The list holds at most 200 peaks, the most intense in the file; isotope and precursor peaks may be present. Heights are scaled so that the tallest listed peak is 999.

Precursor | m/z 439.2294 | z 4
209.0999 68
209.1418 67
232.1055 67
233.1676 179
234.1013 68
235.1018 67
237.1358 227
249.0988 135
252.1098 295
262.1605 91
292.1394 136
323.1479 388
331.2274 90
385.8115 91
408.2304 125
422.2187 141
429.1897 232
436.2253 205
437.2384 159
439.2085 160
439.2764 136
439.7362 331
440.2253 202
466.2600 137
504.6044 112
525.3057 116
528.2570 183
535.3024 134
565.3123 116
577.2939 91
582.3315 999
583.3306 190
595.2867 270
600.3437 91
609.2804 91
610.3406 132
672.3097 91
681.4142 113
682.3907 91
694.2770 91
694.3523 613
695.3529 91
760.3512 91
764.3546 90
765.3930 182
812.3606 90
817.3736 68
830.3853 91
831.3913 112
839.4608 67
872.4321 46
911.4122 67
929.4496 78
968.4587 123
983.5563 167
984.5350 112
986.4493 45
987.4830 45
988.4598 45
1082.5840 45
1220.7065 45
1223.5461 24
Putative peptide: SGVYQHVSGSAVGGHAIK
Confidence: 0.90
Other candidates: nothing close
PTMs: none | Formula: C76H120N24O24 | Precursor mass error: -1.3 ppm | Explained intensity: 24% | Precursor neutral mass: 1752.888 Da | Residues the ladder does not order: S1-Q5, V7-G9, S10-A11, G14-H15, A16-K18
Explained peaks:
m/z 582.3315: y6
m/z 583.3306: y6 isotope
m/z 528.2570: b11-H2O++
m/z 610.3406: y13++
m/z 525.3057: y5
m/z 565.3123: y6-NH3
m/z 681.4142: y7
m/z 672.3097: b6
m/z 331.2274: y3
m/z 839.4608: y9
m/z 1082.5840: y12

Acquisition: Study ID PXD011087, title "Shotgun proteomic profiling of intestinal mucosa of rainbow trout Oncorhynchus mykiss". The sample under study is from Oncorhynchus mykiss. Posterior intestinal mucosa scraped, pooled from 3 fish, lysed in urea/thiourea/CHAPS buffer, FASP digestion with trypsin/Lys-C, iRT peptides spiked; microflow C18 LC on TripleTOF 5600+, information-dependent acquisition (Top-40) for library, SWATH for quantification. Sample details: material: posterior intestinal mucosa; treatment: Yersinia ruckeri biotype 1 (CSF007-82) bath exposure; time: 3 days post exposure; extract: FASP tryptic digest. Enzymatic digestion was performed using trypsin. For these measurements the instrument was TripleTOF 5600.